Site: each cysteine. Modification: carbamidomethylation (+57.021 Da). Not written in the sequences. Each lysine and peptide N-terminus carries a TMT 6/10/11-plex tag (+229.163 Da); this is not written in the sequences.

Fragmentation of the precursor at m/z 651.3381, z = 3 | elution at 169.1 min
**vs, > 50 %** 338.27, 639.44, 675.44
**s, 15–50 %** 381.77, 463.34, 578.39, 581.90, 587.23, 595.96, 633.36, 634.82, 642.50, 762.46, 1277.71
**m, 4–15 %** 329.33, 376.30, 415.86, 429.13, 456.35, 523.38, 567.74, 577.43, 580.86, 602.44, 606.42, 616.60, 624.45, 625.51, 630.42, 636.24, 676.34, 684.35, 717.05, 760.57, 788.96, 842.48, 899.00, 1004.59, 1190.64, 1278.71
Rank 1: IIWSCDWSPDSK (0.99)
Modifications: only the fixed ones; Chemical formula: C83[13C]8H136N18[15N]2O25S; Matched intensity: 75%; Backbone bonds with an ion: 8 of 11; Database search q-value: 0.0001; Protein: Elongator complex protein 2 (ELP2, Q6IA86); Protein's organism: Homo sapiens
Labelled peaks:
y(4)^2 338.27
y(1) 376.30
y(5)^2 381.77
b(2) 456.35
y(2) 463.34
y(7)-H2O^2 523.38
y(3) 578.39
b(7)-H2O^2 587.23
b(7)^2 595.96
b(3)-H2O 624.45
b(8)-H2O^2 630.42
b(8)^2 639.44
b(3) 642.50
y(4) 675.44
y(4) M+1 676.34
y(5) 762.46
b(11)^2 788.96
b(6) 1004.59
b(7) 1190.64
b(8) 1277.71
b(8) M+1 1278.71

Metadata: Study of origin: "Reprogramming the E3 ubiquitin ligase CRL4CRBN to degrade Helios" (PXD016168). The origin of the sample is Homo sapiens. The sample: run type: fraction series; strain: Jurkat; material: cells; health: T-cell acute lymphoblastic leukemia cell line; time: 4 hours; tmt channels: vehicle (DMSO) x3, ALV1 1 µM, ALV2 1 µM; fraction: 14. Digestion was done with trypsin. How were the spectra acquired? On Orbitrap Fusion Lumos, using CID. Fragment tolerance: 0.5 m/z.